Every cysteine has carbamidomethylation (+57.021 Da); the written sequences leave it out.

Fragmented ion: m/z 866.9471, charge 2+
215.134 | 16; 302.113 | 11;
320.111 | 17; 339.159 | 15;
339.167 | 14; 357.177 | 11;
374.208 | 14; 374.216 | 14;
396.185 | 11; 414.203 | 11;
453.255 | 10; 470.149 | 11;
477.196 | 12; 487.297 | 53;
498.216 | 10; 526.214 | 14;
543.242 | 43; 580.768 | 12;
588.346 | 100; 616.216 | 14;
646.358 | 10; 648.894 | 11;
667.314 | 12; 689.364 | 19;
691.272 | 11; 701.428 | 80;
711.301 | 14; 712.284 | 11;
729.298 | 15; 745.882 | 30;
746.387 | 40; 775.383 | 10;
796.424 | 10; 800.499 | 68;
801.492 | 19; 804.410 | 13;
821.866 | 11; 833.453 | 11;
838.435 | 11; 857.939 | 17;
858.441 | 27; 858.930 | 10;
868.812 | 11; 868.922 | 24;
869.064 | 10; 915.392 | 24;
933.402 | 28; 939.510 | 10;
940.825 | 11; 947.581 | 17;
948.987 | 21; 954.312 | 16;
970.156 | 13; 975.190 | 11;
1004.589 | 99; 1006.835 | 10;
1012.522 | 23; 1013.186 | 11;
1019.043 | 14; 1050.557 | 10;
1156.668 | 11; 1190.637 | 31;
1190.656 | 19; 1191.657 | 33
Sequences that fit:
1) EINGEGEGFVLTLQAR (99%)
Modified residues: none | Formula: C75H121N21O26 | Share of listed intensity explained: 57% | Protein: Glycine dehydrogenase (Decarboxylating) subunit 1 (NEF87_002432, A0ABY6HUW3) | Measured neutral mass: 1731.880 Da | Stretches of unproven order: E1-I2, G6-E7, Q14-R16
Assigned peaks: 339.17 -> b3-H2O, 357.18 -> b3, 374.22 -> y3, 396.19 -> b4-H2O, 414.20 -> b4, 487.30 -> y4, 526.21 -> b5-NH3, 543.24 -> b5, 588.35 -> y5, 701.43 -> y6, 711.30 -> b7-H2O, 712.28 -> b7-NH3, 729.30 -> b7, 745.88 -> y14++, 746.39 -> y14++ iso1, 800.50 -> y7, 857.94 -> p-H2O++, 858.44 -> p-NH3++, 915.39 -> b9-H2O, 933.40 -> b9, 947.58 -> y8, 1004.59 -> y9, 1190.66 -> y11

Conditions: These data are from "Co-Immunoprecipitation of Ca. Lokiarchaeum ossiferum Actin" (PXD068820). Species of origin: Candidatus Lokiarchaeum ossiferum. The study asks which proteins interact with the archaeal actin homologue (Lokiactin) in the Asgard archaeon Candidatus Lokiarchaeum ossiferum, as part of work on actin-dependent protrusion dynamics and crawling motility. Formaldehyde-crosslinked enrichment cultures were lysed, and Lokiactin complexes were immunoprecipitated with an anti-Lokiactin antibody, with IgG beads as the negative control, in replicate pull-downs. Sample conditions: material: formaldehyde-crosslinked cell lysate; treatment: anti-Lokiactin antibody pull-down; extract: immunoprecipitation, on-bead digest. Enzymatic digestion was performed using trypsin. Measured on timsTOF HT.